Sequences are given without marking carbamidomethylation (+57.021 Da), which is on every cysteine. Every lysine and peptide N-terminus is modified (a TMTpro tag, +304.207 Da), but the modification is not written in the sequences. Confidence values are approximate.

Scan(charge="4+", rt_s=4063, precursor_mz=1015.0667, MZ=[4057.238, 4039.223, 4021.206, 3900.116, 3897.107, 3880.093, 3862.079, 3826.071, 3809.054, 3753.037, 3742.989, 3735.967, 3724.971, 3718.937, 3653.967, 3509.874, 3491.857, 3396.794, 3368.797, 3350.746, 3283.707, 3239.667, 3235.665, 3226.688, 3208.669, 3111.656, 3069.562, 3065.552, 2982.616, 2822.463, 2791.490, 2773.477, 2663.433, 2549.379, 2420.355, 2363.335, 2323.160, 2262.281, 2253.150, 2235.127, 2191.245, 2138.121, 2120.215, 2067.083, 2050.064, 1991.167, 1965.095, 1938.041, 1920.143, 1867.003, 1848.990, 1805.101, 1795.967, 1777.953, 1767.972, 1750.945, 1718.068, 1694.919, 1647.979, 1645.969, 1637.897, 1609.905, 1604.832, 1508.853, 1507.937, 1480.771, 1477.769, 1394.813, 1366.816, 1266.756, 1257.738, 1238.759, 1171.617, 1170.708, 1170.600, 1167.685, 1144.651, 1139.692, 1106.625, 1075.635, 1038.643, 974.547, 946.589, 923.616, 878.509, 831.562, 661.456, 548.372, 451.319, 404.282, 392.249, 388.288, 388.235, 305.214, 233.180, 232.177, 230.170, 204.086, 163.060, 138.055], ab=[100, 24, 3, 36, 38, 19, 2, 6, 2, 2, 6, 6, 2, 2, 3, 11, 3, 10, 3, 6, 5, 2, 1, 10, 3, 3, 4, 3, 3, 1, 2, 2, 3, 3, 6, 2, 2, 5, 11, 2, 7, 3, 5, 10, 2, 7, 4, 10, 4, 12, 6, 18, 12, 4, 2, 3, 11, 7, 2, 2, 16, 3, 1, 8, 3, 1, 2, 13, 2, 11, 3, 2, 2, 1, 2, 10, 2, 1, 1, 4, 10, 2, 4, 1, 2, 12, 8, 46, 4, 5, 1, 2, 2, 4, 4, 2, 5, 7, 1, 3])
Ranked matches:
1. VSKDEVQNEGTAAEADSPLKEDGLLPK - very strong, 99%
Chemical formula: C152[13C]28H298N36[15N]8O59
Calculated monoisotopic mass: 4056.2373 Da
Precursor mass error: +0.1 ppm
Bonds covered: 24 of 26
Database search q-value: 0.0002
Source protein: Cell cycle and apoptosis regulator 2 (Ccar2, F1LM55)
Location: 596-622
Species: Rattus norvegicus
Interpreted peaks: 305.21 whole tag; 404.28 b1; 451.32 y1; 548.37 y2; 661.46 y3; 831.56 y5; 923.62 b3; 946.59 y6; 1038.64 b4; 1075.64 y7; 1139.69 a5; 1167.69 b5; 1170.60 b17++; 1238.76 a6; 1266.76 b6; 1366.82 a7; 1394.81 b7; 1507.94 y8; 1508.85 b8; 1604.83 b22-H2O++; 1609.91 a9; 1637.90 b9; 1694.92 b10; 1718.07 y10; 1767.97 a11; 1777.95 b11-H2O; 1795.97 b11; 1805.10 y11; 1848.99 b12-H2O; 1867.00 b12; 1920.14 y12; 1938.04 b13; 1991.17 y13; 2050.06 b14-NH3; 2067.08 b14; 2120.22 y14; 2138.12 b15; 2191.25 y15; 2235.13 b16-H2O; 2253.15 b16; 2262.28 y16; 2323.16 b17-NH3; 2363.34 y17; 2420.36 y18; 2549.38 y19; 2663.43 y20; 2773.48 y21-H2O; 2791.49 y21; 2982.62 b20; 3111.66 b21; 3208.67 b22-H2O; 3226.69 b22; 3283.71 b23; 3368.80 a24; 3396.79 b24; 3491.86 b25-H2O; 3509.87 b25; 3653.97 y26; 4057.24 precursor

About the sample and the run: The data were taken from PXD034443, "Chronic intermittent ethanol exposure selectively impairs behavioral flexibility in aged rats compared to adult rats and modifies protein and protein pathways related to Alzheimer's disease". The sample derives from Rattus norvegicus. Experimental condition: material: hippocampus; time: aged (70 weeks old at start); tmt mix: ethanol gavage and water gavage rats; fraction: 23. Protease used: trypsin. Acquisition was done on Q Exactive HF.